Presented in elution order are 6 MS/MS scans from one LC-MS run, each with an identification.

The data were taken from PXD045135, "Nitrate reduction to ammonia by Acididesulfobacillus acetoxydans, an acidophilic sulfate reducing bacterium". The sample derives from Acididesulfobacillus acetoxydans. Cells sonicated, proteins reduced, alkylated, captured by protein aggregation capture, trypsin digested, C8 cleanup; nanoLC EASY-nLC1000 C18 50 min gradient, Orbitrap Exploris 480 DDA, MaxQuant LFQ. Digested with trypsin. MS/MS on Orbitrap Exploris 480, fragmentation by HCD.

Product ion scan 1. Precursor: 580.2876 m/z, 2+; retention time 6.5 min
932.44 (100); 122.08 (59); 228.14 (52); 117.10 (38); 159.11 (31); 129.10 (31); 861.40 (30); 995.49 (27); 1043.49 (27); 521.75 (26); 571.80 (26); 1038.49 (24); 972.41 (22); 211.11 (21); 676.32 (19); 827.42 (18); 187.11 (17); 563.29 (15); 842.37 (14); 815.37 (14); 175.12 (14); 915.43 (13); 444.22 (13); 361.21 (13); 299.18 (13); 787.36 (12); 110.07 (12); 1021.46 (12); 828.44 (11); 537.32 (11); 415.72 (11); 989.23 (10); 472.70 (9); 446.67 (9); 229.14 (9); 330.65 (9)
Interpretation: VQAGQEGEKDV
Probability correct: 99%
Bonds covered: 5 of 10
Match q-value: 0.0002
Organism: Acididesulfobacillus acetoxydans
Measured neutral mass: 1158.561 Da
Assigned peaks:
211.11: b2-17
228.14: b2
299.18: b3
361.21: y3
521.75: b10^2
676.32: y6
861.40: y8
932.44: y9

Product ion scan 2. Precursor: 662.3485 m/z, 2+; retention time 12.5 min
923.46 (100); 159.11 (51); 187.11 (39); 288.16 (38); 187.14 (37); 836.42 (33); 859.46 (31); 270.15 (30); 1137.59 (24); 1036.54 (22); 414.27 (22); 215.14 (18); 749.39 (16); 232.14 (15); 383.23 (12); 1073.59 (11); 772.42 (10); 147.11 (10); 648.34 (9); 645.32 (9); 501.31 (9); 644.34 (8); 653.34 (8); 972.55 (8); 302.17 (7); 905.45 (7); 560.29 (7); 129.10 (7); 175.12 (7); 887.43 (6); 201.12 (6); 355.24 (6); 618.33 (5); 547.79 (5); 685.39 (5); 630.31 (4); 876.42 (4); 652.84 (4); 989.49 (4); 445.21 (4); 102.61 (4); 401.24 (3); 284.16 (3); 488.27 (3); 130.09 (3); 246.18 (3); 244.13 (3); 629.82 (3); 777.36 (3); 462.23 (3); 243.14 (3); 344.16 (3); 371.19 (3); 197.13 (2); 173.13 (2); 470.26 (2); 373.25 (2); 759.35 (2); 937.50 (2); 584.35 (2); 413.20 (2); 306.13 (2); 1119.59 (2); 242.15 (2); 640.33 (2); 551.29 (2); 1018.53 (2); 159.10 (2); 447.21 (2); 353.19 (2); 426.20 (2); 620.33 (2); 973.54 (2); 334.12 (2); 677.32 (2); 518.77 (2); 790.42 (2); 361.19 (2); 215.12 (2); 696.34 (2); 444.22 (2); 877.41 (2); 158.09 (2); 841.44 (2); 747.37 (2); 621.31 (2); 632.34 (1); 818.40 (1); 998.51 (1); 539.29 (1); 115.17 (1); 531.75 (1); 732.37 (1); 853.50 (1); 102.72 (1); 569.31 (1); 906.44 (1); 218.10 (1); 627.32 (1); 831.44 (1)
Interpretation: SVTLSSTM[Oxidation]SPAVK
Probability correct: 99%
Bonds covered: 10 of 12
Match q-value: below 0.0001
Organism: Acididesulfobacillus acetoxydans
Measured neutral mass: 1322.682 Da
Assigned peaks:
129.10: y1-18
130.09: y1-17
147.11: y1
159.11: a2
173.13: internal VT-28
187.11: b2
187.14: internal TL-28
197.13: internal TL-18
201.12: internal VT
215.14: internal TL
246.18: y2
270.15: b3-18
284.16: internal TLS-18
288.16: b3
302.17: internal TLS
373.25: a4
383.23: b4-18
401.24: b4
414.27: y4
462.23: y9^2
470.26: b5-18
488.27: b5
501.31: y5
518.77: y10^2
560.29: y11-18^2
584.35: y6-64
648.34: y6
653.34: p-18^2
685.39: y7-64
732.37: y7-17
749.39: y7
772.42: y8-64
836.42: y8
859.46: y9-64
905.45: y9-18
923.46: y9
972.55: y10-64
1018.53: y10-18
1036.54: y10
1073.59: y11-64
1119.59: y11-18
1137.59: y11
Probably mixed in: M[Oxidation]WLEEKEGER/2 at m/z 661.81, with y1 175.12, b2 334.12, b3 447.21, y5 618.33, y6 747.37, y8 989.49

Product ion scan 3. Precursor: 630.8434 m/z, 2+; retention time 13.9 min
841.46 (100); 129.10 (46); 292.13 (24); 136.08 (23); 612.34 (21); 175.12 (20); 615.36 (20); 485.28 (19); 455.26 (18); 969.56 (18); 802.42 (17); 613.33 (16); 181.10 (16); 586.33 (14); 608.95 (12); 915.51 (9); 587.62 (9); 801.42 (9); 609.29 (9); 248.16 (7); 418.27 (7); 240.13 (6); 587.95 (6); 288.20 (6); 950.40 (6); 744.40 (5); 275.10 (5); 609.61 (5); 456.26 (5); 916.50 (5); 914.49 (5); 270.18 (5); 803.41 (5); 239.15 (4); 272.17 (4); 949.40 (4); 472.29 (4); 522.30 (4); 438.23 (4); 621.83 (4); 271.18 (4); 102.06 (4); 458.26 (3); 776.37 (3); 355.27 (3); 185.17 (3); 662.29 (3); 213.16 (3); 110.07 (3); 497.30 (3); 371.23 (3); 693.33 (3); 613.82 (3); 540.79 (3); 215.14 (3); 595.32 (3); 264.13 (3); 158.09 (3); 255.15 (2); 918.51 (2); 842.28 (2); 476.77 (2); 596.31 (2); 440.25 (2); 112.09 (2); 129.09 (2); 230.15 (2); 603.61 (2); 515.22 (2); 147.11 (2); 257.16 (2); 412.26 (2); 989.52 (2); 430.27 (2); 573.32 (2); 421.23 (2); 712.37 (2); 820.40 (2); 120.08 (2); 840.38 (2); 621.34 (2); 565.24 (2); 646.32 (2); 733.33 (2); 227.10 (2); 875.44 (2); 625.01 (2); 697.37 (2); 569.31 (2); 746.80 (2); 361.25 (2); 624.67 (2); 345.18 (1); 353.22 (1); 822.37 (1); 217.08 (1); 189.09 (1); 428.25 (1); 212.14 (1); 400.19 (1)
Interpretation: YQKPEPFVPR
Probability correct: 99%
Bonds covered: 5 of 9
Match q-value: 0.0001
Organism: Acididesulfobacillus acetoxydans
Measured neutral mass: 1259.672 Da
Assigned peaks:
102.06: Imm-E
112.09: Imm-R-17
120.08: Imm-F
136.08: Imm-Y
158.09: y1-17
175.12: y1
255.15: y2-17
264.13: a2
272.17: y2
275.10: b2-17
292.13: b2
421.23: y7^2
476.77: y8-17^2
485.28: y8^2
540.79: y9-17^2
615.36: y5
841.46: y7
969.56: y8
989.52: b8
Probably mixed in: DTKLGPEEITR/2 at m/z 629.84, with b2 217.08, b3 345.18, b4 458.26, y6 744.40, y7 801.42, y8 914.49

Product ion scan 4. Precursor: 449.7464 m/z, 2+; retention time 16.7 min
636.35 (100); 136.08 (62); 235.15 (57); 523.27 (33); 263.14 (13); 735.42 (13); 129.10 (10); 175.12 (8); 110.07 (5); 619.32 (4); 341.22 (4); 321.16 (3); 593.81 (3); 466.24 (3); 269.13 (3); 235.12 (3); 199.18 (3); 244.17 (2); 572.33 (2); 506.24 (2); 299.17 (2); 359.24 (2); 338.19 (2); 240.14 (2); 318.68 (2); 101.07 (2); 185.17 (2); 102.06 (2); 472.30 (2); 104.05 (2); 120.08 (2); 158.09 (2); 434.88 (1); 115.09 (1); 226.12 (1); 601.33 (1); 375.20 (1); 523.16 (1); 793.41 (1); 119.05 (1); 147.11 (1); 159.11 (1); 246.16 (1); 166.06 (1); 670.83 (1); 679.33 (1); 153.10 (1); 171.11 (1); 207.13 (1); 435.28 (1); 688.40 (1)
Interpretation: YVLGQYR
Probability correct: 99%
Bonds covered: 6 of 6
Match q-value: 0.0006
Organism: Acididesulfobacillus acetoxydans
Measured neutral mass: 897.478 Da
Assigned peaks:
101.07: Imm-Q
136.08: Imm-Y
158.09: y1-17
171.11: internal LG
175.12: y1
235.15: a2
263.14: b2
299.17: internal LGQ
318.68: y5^2
321.16: y2-17
338.19: y2
466.24: y3
506.24: y4-17
523.27: y4
619.32: y5-17
636.35: y5
735.42: y6

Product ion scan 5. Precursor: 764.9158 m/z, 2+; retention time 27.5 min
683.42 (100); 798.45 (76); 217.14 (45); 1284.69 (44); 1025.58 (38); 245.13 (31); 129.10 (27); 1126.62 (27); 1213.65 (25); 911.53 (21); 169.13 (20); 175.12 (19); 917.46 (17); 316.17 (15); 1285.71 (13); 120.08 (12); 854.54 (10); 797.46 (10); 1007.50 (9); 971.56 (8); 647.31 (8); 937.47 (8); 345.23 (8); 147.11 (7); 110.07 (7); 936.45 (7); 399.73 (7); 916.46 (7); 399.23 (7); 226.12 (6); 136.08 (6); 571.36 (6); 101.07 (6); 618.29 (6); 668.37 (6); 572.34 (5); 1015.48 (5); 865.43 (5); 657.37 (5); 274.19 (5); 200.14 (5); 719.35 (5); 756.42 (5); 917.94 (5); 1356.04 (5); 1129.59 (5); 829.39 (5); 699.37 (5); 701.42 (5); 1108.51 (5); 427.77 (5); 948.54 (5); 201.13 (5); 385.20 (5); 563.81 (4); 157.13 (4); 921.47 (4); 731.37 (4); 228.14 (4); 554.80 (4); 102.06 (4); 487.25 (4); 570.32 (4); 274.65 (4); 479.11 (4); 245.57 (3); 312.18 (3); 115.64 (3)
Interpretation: IMASTNIDPLQAVR
Probability correct: 99%
Bonds covered: 10 of 13
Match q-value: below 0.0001
Organism: Acididesulfobacillus acetoxydans
Measured neutral mass: 1527.817 Da
Assigned peaks:
101.07: Imm-Q
175.12: y1
200.14: internal NI-28
217.14: a2
228.14: internal NI
245.13: b2
274.19: y2
316.17: b3
345.23: y3
385.20: b4-18
399.73: y7^2
554.80: y10-18^2
563.81: y10^2
618.29: b6
683.42: y6
699.37: y13-18^2
731.37: b7
798.45: y7
911.53: y8
1025.58: y9
1126.62: y10
1213.65: y11
1284.69: y12

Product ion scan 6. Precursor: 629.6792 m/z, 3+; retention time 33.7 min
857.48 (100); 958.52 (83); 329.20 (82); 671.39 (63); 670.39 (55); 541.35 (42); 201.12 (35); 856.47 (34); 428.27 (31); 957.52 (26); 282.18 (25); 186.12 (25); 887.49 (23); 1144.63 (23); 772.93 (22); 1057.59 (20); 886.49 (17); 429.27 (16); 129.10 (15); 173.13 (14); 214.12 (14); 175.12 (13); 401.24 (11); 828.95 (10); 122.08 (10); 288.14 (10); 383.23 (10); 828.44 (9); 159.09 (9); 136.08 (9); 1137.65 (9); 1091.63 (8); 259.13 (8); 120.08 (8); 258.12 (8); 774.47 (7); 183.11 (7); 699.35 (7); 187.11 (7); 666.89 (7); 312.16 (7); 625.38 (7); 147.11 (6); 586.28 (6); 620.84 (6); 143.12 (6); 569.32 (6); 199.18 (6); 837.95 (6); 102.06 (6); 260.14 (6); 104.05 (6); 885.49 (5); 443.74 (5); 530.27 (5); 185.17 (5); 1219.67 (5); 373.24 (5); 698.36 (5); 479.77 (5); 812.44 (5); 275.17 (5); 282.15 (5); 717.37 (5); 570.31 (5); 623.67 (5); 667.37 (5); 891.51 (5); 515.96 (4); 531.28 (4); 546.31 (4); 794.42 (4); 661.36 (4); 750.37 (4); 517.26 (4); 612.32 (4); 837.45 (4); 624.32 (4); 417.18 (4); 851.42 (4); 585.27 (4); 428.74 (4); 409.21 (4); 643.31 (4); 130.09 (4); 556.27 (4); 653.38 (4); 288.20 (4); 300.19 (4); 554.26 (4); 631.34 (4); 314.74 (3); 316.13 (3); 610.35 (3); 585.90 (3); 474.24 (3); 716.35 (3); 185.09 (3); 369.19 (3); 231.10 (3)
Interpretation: NVEPDLQSIFLRAEAGK
Probability correct: 90%
Bonds covered: 8 of 16
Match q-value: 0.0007
Organism: Acididesulfobacillus acetoxydans
Measured neutral mass: 1886.016 Da
Assigned peaks:
102.06: Imm-E
120.08: Imm-F
129.10: y1-18
130.09: y1-17
147.11: y1
186.12: a2
187.11: y2-17
214.12: b2
275.17: y3
610.35: y11^2
623.67: p-18^3
666.89: y12^2
772.93: y14^2
828.44: y15-18^2
828.95: y15-18^2 iso1
837.45: y15^2
837.95: y15^2 iso1
891.51: y8
1091.63: y10
1219.67: y11
Probably mixed in: LSVTWELVPGR/2 at m/z 628.86, with y1 175.12, b2 201.12, b3 300.19, y3 329.20, b4 401.24, y4 428.27, y5 541.35, y6 670.39, y7 856.47, y8 957.52